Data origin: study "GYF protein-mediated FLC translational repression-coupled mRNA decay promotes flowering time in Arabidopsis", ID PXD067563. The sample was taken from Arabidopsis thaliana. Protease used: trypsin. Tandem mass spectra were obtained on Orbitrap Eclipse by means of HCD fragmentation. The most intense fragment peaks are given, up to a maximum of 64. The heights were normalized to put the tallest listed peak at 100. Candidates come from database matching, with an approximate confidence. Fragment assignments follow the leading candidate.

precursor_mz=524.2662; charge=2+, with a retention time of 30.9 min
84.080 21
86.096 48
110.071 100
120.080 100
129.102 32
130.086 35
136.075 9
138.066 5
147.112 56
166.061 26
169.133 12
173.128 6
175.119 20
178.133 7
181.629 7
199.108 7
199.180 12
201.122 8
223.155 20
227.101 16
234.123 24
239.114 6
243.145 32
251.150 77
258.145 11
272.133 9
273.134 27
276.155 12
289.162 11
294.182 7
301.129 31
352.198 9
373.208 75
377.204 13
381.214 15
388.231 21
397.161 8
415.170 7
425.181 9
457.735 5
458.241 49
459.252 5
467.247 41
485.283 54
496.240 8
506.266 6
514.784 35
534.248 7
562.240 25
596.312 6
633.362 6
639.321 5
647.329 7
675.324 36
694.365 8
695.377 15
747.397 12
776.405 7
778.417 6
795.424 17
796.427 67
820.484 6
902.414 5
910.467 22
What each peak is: 110.071 immonium H | 120.080 immonium F | 373.208 y3 | 147.112 y1 | 86.096 immonium L/I | 675.324 b5 | 130.086 y1-NH3 | 129.102 y1-H2O | 301.129 b2 | 273.134 a2 | 562.240 b4 | 910.467 y7 | 84.080 immonium K-NH3 | 227.101 int. PE | 747.397 y6 | 276.155 y2 | 258.145 y2-H2O | 425.181 int. YNF | 136.075 immonium Y | 397.161 b3-H2O | 647.329 a5 | 534.248 a4 | 415.170 b3 | 199.108 int. PE-CO | 633.362 y5
Leading candidate: HYNFLPEK 99%
Formula: C50H70N12O13
Theoretical neutral mass: 1046.5185 Da
Precursor error: -0.7 ppm
Share of listed intensity explained: 51%
Bond coverage: 7 of 7
Precursor neutral mass: 1046.518 Da
Order not shown by the fragments: none
Further peaks fit a co-eluting peptide: LHTVVDSFK, charge 2, m/z 523.29; its peaks: 251.150 b2 | 294.182 y2 | 352.198 b3 | 381.214 y3 | 496.240 y4 | 795.424 y7